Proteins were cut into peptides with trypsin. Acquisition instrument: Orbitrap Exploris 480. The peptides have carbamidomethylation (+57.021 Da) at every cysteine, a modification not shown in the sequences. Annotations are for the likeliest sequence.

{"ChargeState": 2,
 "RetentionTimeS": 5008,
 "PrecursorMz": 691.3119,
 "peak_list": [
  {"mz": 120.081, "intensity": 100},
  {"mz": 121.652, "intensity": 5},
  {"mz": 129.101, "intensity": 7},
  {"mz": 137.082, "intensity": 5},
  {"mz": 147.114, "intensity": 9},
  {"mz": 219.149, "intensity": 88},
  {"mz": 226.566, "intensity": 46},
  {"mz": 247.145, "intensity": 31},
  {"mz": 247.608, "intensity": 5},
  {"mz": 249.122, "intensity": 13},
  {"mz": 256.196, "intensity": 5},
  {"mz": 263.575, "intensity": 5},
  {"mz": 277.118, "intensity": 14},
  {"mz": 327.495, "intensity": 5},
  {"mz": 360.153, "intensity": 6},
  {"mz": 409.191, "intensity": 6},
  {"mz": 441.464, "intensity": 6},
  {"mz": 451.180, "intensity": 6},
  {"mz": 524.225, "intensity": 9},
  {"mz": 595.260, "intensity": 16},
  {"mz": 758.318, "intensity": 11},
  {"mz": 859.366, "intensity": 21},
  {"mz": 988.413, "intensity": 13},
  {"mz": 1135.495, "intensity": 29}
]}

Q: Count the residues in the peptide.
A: A total of 11 residues.

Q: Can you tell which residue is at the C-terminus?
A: Lysine, K.

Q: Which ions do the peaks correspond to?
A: y1 +K (147.114) | y3 +MM (409.191) | y4 +D (524.225) | y5 +A (595.260) | y6 +Y (758.318) | y7 +T (859.366) | y8 +E (988.413) | y9 +F (1135.495) | b2 +FV (247.145) | y1-H2O (129.101) | a2 (219.149) | internal FE-CO (249.122) | internal FE (277.118) | imm(F) (120.081)

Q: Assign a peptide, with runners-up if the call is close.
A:
1) FVFETYADMMK, high, 99%

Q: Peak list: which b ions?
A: b2.